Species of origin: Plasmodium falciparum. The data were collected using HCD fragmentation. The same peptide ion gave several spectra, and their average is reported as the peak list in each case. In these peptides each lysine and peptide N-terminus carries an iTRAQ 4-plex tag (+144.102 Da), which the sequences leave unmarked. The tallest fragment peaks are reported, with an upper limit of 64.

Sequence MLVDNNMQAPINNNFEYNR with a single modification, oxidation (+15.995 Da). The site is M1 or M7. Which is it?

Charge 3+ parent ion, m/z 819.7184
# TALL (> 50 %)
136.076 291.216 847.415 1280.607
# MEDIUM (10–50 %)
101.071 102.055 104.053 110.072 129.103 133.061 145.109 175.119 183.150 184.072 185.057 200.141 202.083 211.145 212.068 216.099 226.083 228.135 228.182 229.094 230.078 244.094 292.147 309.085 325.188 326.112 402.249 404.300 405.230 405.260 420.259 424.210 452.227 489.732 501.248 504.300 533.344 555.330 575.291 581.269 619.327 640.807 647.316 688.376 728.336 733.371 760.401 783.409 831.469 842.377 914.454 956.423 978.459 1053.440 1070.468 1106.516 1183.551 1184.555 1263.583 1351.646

The modification resides on M1; written in full, M(ox)LVDNNMQAPINNNFEYNR. Take b3 at 504.300, b5 at 733.371 and b6 at 847.415: this evidence fits M1 and not M7.

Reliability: 99%
Explained peaks: 101.071 imm Q, 102.055 imm E, 104.053 imm M, 136.076 imm Y, 145.109 cleaved tag, 175.119 y1, 183.150 int PI-CO, 200.141 int IN-CO, 202.083 int DN-CO, 211.145 int PI, 228.135 int IN, 229.094 int NN, 230.078 int DN, 292.147 b1, 325.188 int PIN, 405.230 b2, 452.227 y3, 504.300 b3, 555.330 b4-CH4SO, 581.269 y4, 619.327 b4, 640.807 y10^2, 728.336 y5, 733.371 b5, 783.409 b6-CH4SO, 842.377 y6, 847.415 b6, 914.454 b7-CH4SO, 956.423 y7, 978.459 b7, 1053.440 y8-NH3, 1070.468 y8, 1106.516 b8, 1183.551 y9, 1184.555 y9 iso1, 1263.583 y10-NH3, 1280.607 y10, 1351.646 y11